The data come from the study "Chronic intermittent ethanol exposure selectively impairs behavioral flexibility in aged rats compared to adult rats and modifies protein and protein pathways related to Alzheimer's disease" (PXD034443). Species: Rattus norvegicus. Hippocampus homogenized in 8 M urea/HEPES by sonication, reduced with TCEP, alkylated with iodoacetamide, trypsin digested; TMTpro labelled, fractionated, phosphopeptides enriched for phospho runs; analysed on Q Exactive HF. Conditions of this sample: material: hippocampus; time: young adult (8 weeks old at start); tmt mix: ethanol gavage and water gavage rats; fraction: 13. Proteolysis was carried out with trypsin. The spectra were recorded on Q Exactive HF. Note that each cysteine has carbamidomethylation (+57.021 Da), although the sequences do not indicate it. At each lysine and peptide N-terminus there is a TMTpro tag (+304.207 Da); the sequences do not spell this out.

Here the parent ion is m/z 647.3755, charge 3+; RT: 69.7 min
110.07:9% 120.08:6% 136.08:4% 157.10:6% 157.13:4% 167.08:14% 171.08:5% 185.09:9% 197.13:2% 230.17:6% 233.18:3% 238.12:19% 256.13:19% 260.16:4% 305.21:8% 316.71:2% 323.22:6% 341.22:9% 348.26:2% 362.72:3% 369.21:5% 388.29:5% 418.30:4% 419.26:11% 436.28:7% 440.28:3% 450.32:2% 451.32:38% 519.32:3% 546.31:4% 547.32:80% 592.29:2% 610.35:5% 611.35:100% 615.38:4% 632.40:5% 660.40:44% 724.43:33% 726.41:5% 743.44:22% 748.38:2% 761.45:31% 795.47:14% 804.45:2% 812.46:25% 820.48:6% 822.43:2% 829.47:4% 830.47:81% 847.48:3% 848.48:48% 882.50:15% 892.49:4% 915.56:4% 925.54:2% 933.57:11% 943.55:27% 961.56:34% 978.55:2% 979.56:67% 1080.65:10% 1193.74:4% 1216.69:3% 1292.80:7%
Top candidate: NQLTSLPSAICK
ID confidence: 99%
Mass error: -0.6 ppm; From protein: Protein flightless-1 homolog (Flii, Q5RKI5); Protein positions: 279-290; Species: Rattus norvegicus; Order not shown by the fragments: none
Peak annotations:
110.07:9%(unknown) 120.08:6%(unknown) 136.08:4%(unknown) 157.10:6%(internal PS-CO) 157.13:4%(unknown) 167.08:14%(internal PS-H2O) 171.08:5%(unknown) 185.09:9%(internal PS) 197.13:2%(unknown) 230.17:6%(unknown) 233.18:3%(unknown) 238.12:19%(internal PSA-H2O) 256.13:19%(internal PSA) 260.16:4%(unknown) 305.21:8%(tag ion) 316.71:2%(unknown) 323.22:6%(unknown) 341.22:9%(unknown) 348.26:2%(unknown) 362.72:3%(y3²⁺) 369.21:5%(internal LPSA) 388.29:5%(unknown) 418.30:4%(unknown) 419.26:11%(b1) 436.28:7%(unknown) 440.28:3%(unknown) 450.32:2%(unknown) 451.32:38%(y1) 519.32:3%(a2) 546.31:4%(unknown) 547.32:80%(b2) 592.29:2%(unknown) 610.35:5%(unknown) 611.35:100%(y2) 615.38:4%(unknown) 632.40:5%(a3) 660.40:44%(b3) 724.43:33%(y3) 726.41:5%(unknown) 743.44:22%(b4-H2O) 748.38:2%(unknown) 761.45:31%(b4) 795.47:14%(y4) 804.45:2%(unknown) 812.46:25%(unknown) 820.48:6%(a5) 822.43:2%(unknown) 829.47:4%(unknown) 830.47:81%(b5-H2O) 847.48:3%(unknown) 848.48:48%(b5) 882.50:15%(y5) 892.49:4%(unknown) 915.56:4%(unknown) 925.54:2%(unknown) 933.57:11%(a6) 943.55:27%(b6-H2O) 961.56:34%(b6) 978.55:2%(unknown) 979.56:67%(y6) 1080.65:10%(unknown) 1193.74:4%(unknown) 1216.69:3%(b9) 1292.80:7%(unknown)